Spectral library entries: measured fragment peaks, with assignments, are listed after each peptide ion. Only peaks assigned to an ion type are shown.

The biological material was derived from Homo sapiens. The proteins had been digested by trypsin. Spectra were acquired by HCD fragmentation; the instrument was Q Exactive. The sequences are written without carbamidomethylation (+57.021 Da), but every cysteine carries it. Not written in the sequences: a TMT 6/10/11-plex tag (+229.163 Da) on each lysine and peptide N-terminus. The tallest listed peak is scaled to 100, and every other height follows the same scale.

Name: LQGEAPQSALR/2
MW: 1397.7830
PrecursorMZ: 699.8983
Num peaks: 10
175.119 20 y1
230.170 100 intact tag
315.258 10 a1
343.253 15 b1
471.311 9 b2
657.377 15 b4
728.414 25 b5
742.421 12 y7
928.482 12 y9
1056.540 14 y10
Posterior probability: 99%

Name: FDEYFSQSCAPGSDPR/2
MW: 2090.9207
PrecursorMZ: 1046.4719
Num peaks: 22
112.087 2 imm. R-NH3
158.093 2 y1-NH3
175.119 19 y1
230.170 22 intact tag
254.161 3 y2-H2O
255.145 9 y2-NH3
272.172 100 y2
349.244 3 a1
357.143 2 internal PGSD
377.238 4 b1
492.265 13 b2
593.311 2 a3
621.308 9 b3
756.373 3 a4
784.371 7 b4
903.444 3 a5
931.442 6 b5
1018.473 4 b6
1146.529 3 b7
1233.571 3 b8
1464.625 4 b10
1820.773 5 b14
Posterior probability: 99%

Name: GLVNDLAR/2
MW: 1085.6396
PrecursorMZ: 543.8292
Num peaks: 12
158.093 15 y1-NH3
175.119 61 y1
230.171 100 intact tag
287.193 10 b1
329.146 53 internal VND
359.244 39 y3
372.282 10 a2
400.276 24 b2
499.346 17 b3
613.386 11 b4
728.415 81 b5
841.499 11 b6
Posterior probability: 99%

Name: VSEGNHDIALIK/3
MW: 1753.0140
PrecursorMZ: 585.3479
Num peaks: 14
110.072 100 imm. H
230.171 66 intact tag
253.094 9 internal HD
376.276 87 y1
427.223 13 b6++
475.731 9 b7-H2O++
476.224 24 b7-NH3++
484.737 87 b7++
489.361 38 y2
602.337 12 b4
602.442 20 y3
673.482 37 y4
716.378 52 b5
786.570 10 y5
Posterior probability: 99%